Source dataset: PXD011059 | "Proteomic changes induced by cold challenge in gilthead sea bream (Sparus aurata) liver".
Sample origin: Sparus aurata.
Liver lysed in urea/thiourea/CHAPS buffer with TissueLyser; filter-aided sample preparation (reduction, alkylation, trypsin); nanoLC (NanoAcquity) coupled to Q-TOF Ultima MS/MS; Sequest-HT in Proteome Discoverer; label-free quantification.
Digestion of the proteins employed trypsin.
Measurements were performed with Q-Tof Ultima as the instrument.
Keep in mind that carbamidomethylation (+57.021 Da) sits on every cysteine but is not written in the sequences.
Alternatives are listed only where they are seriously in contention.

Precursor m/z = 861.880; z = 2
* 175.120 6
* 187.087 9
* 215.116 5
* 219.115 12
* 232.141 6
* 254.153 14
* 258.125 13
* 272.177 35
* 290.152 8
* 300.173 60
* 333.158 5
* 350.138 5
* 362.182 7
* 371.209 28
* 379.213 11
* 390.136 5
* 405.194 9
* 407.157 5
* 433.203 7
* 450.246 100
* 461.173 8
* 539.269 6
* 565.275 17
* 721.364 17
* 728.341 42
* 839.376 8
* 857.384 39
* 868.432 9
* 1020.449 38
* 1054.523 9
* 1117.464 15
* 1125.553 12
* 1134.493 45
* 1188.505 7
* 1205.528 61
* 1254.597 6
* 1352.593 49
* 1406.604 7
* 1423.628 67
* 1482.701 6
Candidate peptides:
1. LWAFANYEYDAFGR (prob. 99%)
Mods: none
Elemental formula: C83H107N19O22
Monoisotopic mass: 1721.7838 Da
Intensity explained: 87%
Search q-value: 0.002
Protein match: Ependymin-2-like (LOC115590600, A0A671U283)
Taxon: Sparus aurata
Order not shown by the fragments: L1-W2
Fragment assignments: 175.120 y1; 215.116 y2-NH3; 219.115 internal AF; 232.141 y2; 258.125 internal WA; 272.177 a2; 290.152 internal AFA; 300.173 b2; 333.158 internal FAN; 350.138 internal YDA; 362.182 y3-NH3; 371.209 b3; 379.213 y3; 405.194 internal WAF; 407.157 internal NYE; 450.246 y4; 565.275 y5; 728.341 y6; 839.376 y7-H2O; 857.384 y7; 1020.449 y8; 1117.464 y9-NH3; 1134.493 y9; 1188.505 y10-NH3; 1205.528 y10; 1352.593 y11; 1406.604 y12-NH3; 1423.628 y12